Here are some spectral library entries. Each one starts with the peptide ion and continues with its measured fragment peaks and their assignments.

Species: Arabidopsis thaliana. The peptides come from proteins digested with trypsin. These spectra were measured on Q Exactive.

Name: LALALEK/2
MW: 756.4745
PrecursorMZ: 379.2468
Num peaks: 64
120.082 15
129.067 2
129.103 22 y1-H2O
130.087 12 y1-NH3
130.098 2
136.077 18
141.066 5
147.114 22 y1
157.135 25 a2
158.093 6
169.077 2
169.134 4
173.129 2
175.120 26
176.021 2
185.130 25 b2
196.146 30
197.130 21
199.180 2
201.124 4
204.081 2
204.950 4
207.114 4
214.156 7
215.141 2
218.151 2
224.140 13
226.157 2
229.119 2
233.165 2
235.110 2
240.136 4
244.167 12
246.182 2
246.943 2
249.162 4
256.167 8 int. ALA
258.147 8 y2-H2O
271.179 7
276.157 11 y2
276.937 2
288.205 100
290.952 6
298.214 5 b3
304.967 4
319.941 2
337.224 2
345.225 6
370.231 9
385.210 2
389.242 10 y3
403.232 32
452.253 12
458.313 2
460.281 14 y4
480.284 4
496.255 2
516.317 20
559.311 4
573.366 22 y5
593.371 2 b6-H2O
629.399 2
643.320 2
644.406 19 y6
Reliability: 90%
Lower-ranked matches: LALAIEK, probability 10%

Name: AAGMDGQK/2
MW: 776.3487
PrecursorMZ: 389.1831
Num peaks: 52
120.082 2
129.103 43 y1-H2O
130.087 26 y1-NH3
133.062 29
143.082 24 b2
147.114 66 y1
155.082 3
157.135 11
158.093 45
173.056 3
173.129 20
175.120 100
185.130 37
187.073 20
187.145 17
189.124 3
197.129 4
200.105 3 b3
201.088 9
201.123 4
204.099 37
215.141 34
229.132 4
234.146 9
240.135 7
242.115 4
243.136 13
256.167 11
258.147 19 y2-NH3
275.138 4
275.174 5 y2
276.156 13
291.168 4
304.095 3
310.190 4
315.169 3 y3-NH3
329.128 3
332.196 19 y3
345.226 19
354.216 3
371.238 22
372.136 9
372.226 10
378.147 3
430.195 4 y4-NH3
447.222 10 y4
563.282 3
576.301 13
578.264 5 y5
618.255 2 y6-NH3
635.285 51 y6
706.323 12 y7
Reliability: 99%

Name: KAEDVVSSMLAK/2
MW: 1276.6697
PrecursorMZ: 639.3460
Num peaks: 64
120.082 44
129.067 8
129.103 100 y1-H2O
130.087 33 y1-NH3
136.077 56
141.104 7
147.114 45 y1
159.114 11
169.135 31
171.077 7
171.114 8
173.130 11
175.120 39
183.114 8 b2-NH3
185.093 9
185.166 30
186.125 7
187.110 10
187.146 8
197.130 26
200.141 11 b2
201.125 14 y2-NH3
213.161 12
215.141 20
217.084 10
218.152 27 y2
226.120 12
249.160 13
277.157 7
290.148 7
319.199 13
360.194 16
381.227 11
400.231 8
428.249 7
550.191 7
621.300 9
630.842 10
631.345 37
636.340 10 y6
637.343 20
646.345 32
660.351 43
663.335 8
672.346 12
672.838 9
684.407 8
718.391 10 y7-NH3
735.408 18 y7
744.414 12
755.440 8
759.413 8
816.411 8 b8
830.454 13
846.451 29
931.536 12
947.452 12 b9
949.495 7 y9
959.532 8
981.543 18
1060.572 12
1078.556 13 y10
1149.589 15 y11
1150.573 8
Reliability: 99%

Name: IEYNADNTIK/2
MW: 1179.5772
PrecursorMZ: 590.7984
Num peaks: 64
129.103 42 y1-H2O
130.087 9 y1-NH3
136.076 43 Imm-Y
143.082 28
147.114 16 y1
155.082 27
175.120 27
191.086 23
215.140 100 a2
217.082 13
219.081 18
230.079 13
243.135 67 b2
247.108 9
265.119 9
268.167 13
272.173 43
278.115 11
315.683 18
373.196 9
400.269 45
416.141 11
423.722 13
475.289 19 y4
526.224 11
527.215 12
529.311 30
530.306 14
544.239 45
557.303 17
577.280 11
594.295 19
629.331 11
630.360 85
640.302 13
657.324 65
661.359 32 y6
669.333 12
691.359 10
700.402 10
726.357 22
727.372 12
745.387 75
758.376 9 y7-NH3
764.402 12
771.441 9
775.401 39 y7
778.399 15
794.376 12
811.399 84
828.425 11
835.440 11
846.436 87
893.434 12
900.486 9
921.434 9 y8-NH3
924.482 23
938.463 86 y8
959.517 12
1016.541 33
1049.497 10 y9-H2O
1067.502 27 y9
1095.586 9
1113.595 36
Reliability: 99%